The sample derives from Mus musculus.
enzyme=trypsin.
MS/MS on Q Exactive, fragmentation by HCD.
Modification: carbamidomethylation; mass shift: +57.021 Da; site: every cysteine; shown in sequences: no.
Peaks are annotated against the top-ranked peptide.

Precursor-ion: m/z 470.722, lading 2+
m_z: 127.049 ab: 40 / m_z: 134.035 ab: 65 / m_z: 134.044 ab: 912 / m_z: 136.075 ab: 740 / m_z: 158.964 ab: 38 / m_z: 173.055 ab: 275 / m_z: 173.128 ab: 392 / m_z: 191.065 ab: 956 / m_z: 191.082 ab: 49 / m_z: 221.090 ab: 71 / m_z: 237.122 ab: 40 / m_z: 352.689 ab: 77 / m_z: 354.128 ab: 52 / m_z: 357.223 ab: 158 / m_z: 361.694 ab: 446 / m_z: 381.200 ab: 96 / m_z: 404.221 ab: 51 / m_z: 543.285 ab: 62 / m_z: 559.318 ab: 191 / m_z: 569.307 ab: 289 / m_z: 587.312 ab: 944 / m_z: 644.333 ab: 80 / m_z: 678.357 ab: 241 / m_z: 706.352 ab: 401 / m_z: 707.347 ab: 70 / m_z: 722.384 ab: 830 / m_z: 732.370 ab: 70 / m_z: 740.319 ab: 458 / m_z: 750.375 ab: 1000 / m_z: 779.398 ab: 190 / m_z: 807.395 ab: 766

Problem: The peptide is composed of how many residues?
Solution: 8 residues long.

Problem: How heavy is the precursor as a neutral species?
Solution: 939.429 Da, obtained as 2 × (m/z − 1.00728).

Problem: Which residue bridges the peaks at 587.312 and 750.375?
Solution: gap=163.063; residue=tyrosine (Y); residue mass=163.063

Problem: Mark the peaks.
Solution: 134.044 (y1 +D); 191.065 (y2 +G); 354.128 (y3 +Y); 740.319 (y6 +RTE); 357.223 (b3 +SLR); 587.312 (b5 +TE); 750.375 (b6 +Y); 807.395 (b7 +G); 173.055 (y2-H2O); 569.307 (b5-H2O); 732.370 (b6-H2O); 173.128 (a2); 559.318 (a5); 722.384 (a6); 779.398 (a7); 221.090 (internal YG); 136.075 (imm Y)

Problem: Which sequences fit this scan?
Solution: SLRTEYGD, 0.99

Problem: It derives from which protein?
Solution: Delta-1-pyrroline-5-carboxylate synthase (Aldh18a1, Q9Z110), residues 663 to 670.

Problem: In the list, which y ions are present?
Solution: y1, y2, y3 and y6.

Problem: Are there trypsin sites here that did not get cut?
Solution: 1, after R3.